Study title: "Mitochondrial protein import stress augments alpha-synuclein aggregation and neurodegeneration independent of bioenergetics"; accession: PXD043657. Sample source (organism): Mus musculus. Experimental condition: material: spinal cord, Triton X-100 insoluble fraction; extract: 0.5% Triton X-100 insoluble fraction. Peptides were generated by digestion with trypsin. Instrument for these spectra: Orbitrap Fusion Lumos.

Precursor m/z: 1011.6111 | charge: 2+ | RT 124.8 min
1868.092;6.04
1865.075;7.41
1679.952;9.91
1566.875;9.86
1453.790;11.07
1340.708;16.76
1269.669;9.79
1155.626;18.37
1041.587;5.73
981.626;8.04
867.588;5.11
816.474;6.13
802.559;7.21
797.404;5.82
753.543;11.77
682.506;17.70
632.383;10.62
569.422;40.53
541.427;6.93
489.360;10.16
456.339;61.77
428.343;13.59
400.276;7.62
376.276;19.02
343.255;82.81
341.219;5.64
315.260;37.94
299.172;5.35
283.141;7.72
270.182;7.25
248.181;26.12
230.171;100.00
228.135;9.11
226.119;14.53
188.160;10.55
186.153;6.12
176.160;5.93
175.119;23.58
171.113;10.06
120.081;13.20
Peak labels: 175.119 y1 +R | 816.474 y7 | 1041.587 y9 +PQ | 1155.626 y11 +GG | 1269.669 y12 +N | 1340.708 y13 +A | 1453.790 y14 +L | 1566.875 y15 +I | 1679.952 y16 +I | 343.255 b1 +[TMT6plex]-L | 456.339 b2 +I | 569.422 b3 +I | 682.506 b4 +L | 753.543 b5 +A | 867.588 b6 +N | 981.626 b8 +GG | 315.260 a1 | 428.343 a2 | 541.427 a3 | 171.113 int GL | 226.119 int PQ | 228.135 int VQ | 270.182 int GLV | 283.141 int GPQ | 299.172 int LAN | 341.219 int LVQ | 230.171 tag ion
Shortlist: {"[TMT6plex]-LIILANGGPQGLVQIMR": "99%"}
Mods: a TMT 6/10/11-plex tag on the N-terminus
Formula: C88[13C]4H161N24[15N]O23S
Precursor error: +2.7 ppm
Bond coverage: 9 of 16
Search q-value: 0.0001
From protein: Junction plakoglobin (Jup, Q02257)
Protein positions: 304-320
Measured neutral mass: 2021.208 Da